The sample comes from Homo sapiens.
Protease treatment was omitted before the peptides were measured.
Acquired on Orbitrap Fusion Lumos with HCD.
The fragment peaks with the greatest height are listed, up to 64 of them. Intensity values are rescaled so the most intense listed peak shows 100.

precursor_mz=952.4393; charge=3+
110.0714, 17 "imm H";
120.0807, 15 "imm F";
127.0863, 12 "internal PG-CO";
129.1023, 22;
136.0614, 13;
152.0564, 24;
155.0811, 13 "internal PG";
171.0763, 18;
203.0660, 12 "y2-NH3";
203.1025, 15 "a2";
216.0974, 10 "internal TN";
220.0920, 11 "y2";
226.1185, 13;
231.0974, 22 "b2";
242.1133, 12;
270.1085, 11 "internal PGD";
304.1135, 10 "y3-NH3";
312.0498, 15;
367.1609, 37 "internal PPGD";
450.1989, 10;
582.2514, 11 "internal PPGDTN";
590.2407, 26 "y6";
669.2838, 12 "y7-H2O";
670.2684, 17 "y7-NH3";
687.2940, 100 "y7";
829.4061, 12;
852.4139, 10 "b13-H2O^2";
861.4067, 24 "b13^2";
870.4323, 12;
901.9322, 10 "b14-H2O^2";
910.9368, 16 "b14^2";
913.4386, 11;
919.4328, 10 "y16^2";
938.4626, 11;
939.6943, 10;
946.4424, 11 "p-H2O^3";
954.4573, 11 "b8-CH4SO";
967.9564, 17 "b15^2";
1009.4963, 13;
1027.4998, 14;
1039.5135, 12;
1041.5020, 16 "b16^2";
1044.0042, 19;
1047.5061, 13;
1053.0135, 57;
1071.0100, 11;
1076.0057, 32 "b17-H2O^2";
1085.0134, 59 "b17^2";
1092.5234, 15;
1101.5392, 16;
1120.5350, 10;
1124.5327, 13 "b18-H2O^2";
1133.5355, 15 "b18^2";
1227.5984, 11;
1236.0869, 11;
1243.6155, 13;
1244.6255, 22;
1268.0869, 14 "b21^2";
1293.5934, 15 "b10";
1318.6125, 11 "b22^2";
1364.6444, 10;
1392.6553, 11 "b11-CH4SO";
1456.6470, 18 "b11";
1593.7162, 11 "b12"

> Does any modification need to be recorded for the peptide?
Yes. What should be reported: oxidation on M4.

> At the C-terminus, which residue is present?
That is serine (S).

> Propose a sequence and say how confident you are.
- TEIM(+15.99)NQREQFYHKVNFSPPGDTNS | 0.99

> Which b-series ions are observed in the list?
b2, b10, b11, b12, b13, b14, b15, b16, b17, b18, b21 and b22.